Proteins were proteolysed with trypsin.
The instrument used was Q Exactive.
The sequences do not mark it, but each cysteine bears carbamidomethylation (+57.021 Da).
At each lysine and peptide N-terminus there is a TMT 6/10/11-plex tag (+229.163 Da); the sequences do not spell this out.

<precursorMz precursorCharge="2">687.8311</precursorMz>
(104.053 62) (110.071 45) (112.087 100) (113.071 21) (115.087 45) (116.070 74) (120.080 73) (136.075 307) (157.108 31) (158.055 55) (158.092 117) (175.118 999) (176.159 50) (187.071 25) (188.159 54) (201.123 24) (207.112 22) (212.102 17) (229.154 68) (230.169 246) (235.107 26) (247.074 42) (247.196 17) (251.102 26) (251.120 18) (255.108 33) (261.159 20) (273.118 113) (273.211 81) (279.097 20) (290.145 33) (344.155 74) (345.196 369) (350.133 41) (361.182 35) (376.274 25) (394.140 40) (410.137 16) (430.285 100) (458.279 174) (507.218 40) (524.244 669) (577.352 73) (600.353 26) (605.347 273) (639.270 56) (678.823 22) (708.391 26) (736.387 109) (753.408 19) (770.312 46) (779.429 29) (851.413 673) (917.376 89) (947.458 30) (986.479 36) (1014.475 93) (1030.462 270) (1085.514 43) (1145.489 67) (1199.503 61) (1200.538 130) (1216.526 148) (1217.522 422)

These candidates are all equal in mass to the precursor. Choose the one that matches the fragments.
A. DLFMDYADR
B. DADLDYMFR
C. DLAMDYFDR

DLFMDYADR, option A. b and y ions with a match: 16 for A, 4 for B and 8 for C.

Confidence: 99%
Assignments: 104.053 is immonium M | 112.087 is immonium R-NH3 | 120.080 is immonium F | 136.075 is immonium Y | 157.108 is y1-H2O | 158.092 is y1-NH3 | 175.118 is y1 | 187.071 is internal AD | 207.112 is internal YA-CO | 230.169 is cleaved tag | 235.107 is internal YA | 247.074 is internal MD | 251.102 is internal DY-CO | 261.159 is internal LF | 273.118 is y2-NH3 | 279.097 is internal DY | 290.145 is y2 | 344.155 is y3-NH3 | 345.196 is b1 | 350.133 is internal DYA | 361.182 is y3 | 394.140 is internal FMD | 410.137 is internal MDY | 430.285 is a2 | 458.279 is b2 | 507.218 is y4-NH3 | 524.244 is y4 | 577.352 is a3 | 605.347 is b3 | 639.270 is y5 | 678.823 is prec-H2O++ | 708.391 is a4 | 736.387 is b4 | 770.312 is y6 | 851.413 is b5 | 917.376 is y7 | 986.479 is a6 | 1014.475 is b6 | 1030.462 is y8 | 1085.514 is b7 | 1200.538 is b8